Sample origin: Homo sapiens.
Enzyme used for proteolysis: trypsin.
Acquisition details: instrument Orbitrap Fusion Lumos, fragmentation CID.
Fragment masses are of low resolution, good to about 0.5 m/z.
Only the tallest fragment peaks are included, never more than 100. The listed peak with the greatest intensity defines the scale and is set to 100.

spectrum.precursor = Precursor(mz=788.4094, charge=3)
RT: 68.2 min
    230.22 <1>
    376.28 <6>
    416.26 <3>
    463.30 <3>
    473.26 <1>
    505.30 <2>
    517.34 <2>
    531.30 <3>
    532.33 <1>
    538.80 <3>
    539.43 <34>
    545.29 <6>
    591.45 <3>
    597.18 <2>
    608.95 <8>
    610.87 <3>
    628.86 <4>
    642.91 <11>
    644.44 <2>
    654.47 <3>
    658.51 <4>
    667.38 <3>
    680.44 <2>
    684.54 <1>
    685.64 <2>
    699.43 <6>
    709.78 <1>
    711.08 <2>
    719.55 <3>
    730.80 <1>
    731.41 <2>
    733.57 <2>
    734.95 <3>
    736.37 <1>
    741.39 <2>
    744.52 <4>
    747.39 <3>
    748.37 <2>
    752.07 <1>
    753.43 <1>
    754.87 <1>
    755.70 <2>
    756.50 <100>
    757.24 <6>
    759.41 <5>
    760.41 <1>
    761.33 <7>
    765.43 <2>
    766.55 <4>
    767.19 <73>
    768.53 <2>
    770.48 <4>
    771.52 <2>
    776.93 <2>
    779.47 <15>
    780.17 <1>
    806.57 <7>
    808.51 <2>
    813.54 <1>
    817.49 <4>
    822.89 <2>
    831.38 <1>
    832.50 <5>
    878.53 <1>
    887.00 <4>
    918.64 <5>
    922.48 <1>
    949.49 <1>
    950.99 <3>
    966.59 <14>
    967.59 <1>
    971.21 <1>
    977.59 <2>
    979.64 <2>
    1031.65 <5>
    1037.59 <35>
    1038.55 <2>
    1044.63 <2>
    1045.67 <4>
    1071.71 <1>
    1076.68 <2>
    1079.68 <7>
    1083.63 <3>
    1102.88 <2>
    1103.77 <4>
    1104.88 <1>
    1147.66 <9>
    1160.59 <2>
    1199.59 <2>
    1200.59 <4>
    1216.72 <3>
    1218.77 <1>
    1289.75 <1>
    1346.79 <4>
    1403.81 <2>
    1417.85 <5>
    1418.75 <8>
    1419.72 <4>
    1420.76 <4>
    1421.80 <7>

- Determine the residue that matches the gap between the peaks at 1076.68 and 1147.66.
  The distance between the peaks is 70.98, which fits the residue mass of alanine (A), 71.04.

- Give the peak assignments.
  * 376.28 = y1
* 539.43 = y12^3
* 608.95 = y8^2
* 642.91 = b9^2
* 644.44 = y9^2
* 699.43 = b10^2
* 719.55 = y4
* 779.47 = b11^2
* 806.57 = y5
* 887.00 = b13^2
* 950.99 = b14^2
* 966.59 = y6
* 967.59 = y6 iso1
* 1076.68 = b7
* 1079.68 = y7
* 1147.66 = b8
* 1216.72 = y8

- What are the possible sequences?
  1) (tmt)-EM(ox)LETQVAHLC(cam)SQQSK(tmt) (0.99)